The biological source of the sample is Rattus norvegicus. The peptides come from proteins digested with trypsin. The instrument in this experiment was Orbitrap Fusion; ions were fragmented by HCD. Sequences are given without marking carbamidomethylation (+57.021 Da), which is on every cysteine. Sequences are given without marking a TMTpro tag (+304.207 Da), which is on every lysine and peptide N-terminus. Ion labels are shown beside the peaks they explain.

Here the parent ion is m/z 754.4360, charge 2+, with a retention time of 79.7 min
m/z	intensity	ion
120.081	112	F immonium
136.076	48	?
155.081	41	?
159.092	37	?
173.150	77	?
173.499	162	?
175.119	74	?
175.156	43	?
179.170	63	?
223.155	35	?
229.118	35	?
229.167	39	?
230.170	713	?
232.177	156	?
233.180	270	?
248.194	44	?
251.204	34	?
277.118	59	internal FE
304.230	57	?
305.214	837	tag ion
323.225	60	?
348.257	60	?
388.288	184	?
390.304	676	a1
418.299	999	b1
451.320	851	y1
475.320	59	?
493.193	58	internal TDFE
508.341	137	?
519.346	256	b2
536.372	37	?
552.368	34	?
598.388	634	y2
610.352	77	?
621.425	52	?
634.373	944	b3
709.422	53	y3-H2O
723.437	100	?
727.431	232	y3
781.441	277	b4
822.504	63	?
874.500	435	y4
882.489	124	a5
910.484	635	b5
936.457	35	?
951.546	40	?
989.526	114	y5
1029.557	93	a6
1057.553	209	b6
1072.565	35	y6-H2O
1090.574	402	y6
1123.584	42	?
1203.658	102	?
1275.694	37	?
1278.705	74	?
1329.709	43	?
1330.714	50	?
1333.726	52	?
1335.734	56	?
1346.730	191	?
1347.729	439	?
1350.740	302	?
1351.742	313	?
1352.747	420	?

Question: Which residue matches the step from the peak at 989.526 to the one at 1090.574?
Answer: gap=101.048; residue=threonine (T); residue mass=101.048

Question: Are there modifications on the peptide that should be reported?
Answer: No.

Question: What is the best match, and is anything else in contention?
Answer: ITDFEFK (prob. 99%)

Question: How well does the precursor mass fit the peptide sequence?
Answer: A theoretical m/z of 754.4362 puts the error at -0.3 ppm.